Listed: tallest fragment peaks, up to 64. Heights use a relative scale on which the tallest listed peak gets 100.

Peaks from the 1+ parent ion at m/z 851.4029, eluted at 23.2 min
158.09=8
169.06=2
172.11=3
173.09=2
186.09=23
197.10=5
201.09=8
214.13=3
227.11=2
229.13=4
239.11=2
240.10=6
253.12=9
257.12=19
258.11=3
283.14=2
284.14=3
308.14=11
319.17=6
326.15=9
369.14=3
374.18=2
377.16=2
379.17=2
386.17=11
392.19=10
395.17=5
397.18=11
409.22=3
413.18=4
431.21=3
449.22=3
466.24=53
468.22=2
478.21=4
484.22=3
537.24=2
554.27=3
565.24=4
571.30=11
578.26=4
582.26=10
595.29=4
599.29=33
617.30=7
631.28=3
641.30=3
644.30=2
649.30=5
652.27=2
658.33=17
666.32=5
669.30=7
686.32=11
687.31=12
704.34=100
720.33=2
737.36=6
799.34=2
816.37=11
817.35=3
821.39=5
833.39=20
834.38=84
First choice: NAAEGRSF, 0.99
Mods: none; Monoisotopic mass: 850.3933 Da; Explained intensity: 60%; Backbone bonds with an ion: 7 of 7; Protein: Dual specificity protein phosphatase 3 (DUSP3, P51452); Position in protein: 61-68; Precursor neutral mass: 850.396 Da; Residues whose order the peaks leave open: none
Annotation:
834.38  precursor-NH3
466.24  y4
599.29  b6
186.09  b2
833.39  precursor-H2O
257.12  b3
658.33  a7
686.32  b7
386.17  b4
571.30  a6
582.26  b6-NH3
253.12  y2
158.09  a2
201.09  int AE
669.30  b7-NH3
737.36  y7
240.10  int AEG-H2O
666.32  y6
649.30  y6-NH3
595.29  y5
578.26  y5-NH3
229.13  a3
258.11  int AEG
449.22  y4-NH3
409.22  y3
369.14  b4-NH3
214.13  int GR
173.09  int AE-CO
720.33  y7-NH3

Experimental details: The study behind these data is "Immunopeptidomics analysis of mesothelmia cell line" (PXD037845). Sample organism: Homo sapiens. Take into account that no protease digestion was applied to these peptides. Instrument | Orbitrap Fusion.